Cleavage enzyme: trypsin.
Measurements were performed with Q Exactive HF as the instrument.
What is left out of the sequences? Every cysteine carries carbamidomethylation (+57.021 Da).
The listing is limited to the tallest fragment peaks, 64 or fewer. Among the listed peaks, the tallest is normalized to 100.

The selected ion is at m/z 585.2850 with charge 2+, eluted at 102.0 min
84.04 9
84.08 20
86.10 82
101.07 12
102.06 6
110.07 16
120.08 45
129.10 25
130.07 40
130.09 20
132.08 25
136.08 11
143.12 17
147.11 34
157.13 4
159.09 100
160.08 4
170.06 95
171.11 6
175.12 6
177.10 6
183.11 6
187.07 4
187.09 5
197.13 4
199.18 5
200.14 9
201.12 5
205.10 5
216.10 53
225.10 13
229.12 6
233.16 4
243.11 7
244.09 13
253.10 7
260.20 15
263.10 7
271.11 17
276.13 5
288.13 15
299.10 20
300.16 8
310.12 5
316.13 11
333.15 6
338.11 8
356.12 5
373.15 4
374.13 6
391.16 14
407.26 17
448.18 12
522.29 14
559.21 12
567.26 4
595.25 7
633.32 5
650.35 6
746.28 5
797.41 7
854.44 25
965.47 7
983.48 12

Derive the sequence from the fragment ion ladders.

For the precursor at m/z 585.2850 in charge state 2+, the neutral mass is 1168.555 Da.

In the y series, reading runs from the C-terminus and begins at water plus a proton (19.018):
y1 147.11: +128.09 = K
y2 260.20: +113.09 = L/I
y3 407.26: +147.06 = F
y4 522.29: +115.03 = D
y5 650.35: +128.06 = Q
y6 797.41: +147.06 = F
y7 854.44: +57.03 = G
y8 983.48: +129.04 = E
The gap from the last y ion to the whole peptide (MH+) is 186.08, which corresponds to W

b ladder as read from the N-terminus, with a proton (1.007) as the base:
b2 316.13: +315.12 = possibly E + W (order not shown)
b3 373.15: +57.02 = G

The match is the peptide WEGFQDFLK. Its calculated mass is 1168.555 Da. These steps cannot tell L from I.

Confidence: firm
Matched peaks:
| m/z | ion |
|---|---|
| 84.04 | E-H2O immonium |
| 84.08 | K-NH3 immonium |
| 86.10 | L/I immonium |
| 101.07 | Q immonium |
| 102.06 | E immonium |
| 120.08 | F immonium |
| 129.10 | y1-H2O |
| 130.09 | y1-NH3 |
| 147.11 | y1 |
| 159.09 | W immonium |
| 177.10 | internal GF-CO |
| 187.07 | internal EG |
| 205.10 | internal GF |
| 244.09 | internal QD |
| 260.20 | y2 |
| 263.10 | internal DF |
| 276.13 | internal FQ |
| 288.13 | a2 |
| 316.13 | b2 |
| 333.15 | internal GFQ |
| 373.15 | b3 |
| 391.16 | internal FQD |
| 407.26 | y3 |
| 448.18 | internal GFQD |
| 522.29 | y4 |
| 633.32 | y5-NH3 |
| 650.35 | y5 |
| 746.28 | b6-NH3 |
| 797.41 | y6 |
| 854.44 | y7 |
| 965.47 | y8-H2O |
| 983.48 | y8 |